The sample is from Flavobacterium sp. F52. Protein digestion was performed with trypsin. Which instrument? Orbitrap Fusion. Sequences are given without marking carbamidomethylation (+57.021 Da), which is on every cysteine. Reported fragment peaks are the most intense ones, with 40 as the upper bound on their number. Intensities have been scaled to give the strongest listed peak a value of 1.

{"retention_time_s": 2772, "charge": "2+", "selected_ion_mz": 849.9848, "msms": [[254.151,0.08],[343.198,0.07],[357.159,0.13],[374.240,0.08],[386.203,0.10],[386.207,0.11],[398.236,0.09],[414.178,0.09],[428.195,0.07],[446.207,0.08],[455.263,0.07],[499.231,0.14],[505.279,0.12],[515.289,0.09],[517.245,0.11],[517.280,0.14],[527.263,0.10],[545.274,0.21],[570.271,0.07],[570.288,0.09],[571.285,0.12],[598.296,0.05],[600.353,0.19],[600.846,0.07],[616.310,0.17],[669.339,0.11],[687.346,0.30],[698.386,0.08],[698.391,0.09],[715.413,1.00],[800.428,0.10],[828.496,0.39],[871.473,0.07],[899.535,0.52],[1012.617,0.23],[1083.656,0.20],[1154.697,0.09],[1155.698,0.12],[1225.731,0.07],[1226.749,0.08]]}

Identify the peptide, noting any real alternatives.
- GVVSMAAALALPLMLNK (99%)

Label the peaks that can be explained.
343.20 b4 | 374.24 y3 | 455.26 internal LPLM | 505.28 y4 | 517.28 a6 | 527.26 b6-H2O | 545.27 b6 | 598.30 b7-H2O | 616.31 b7 | 669.34 b8-H2O | 687.35 b8 | 698.39 y6-NH3 | 715.41 y6 | 800.43 b9 | 828.50 y7 | 871.47 b10 | 899.54 y8 | 1012.62 y9 | 1083.66 y10 | 1154.70 y11 | 1155.70 y11 M+1 | 1225.73 y12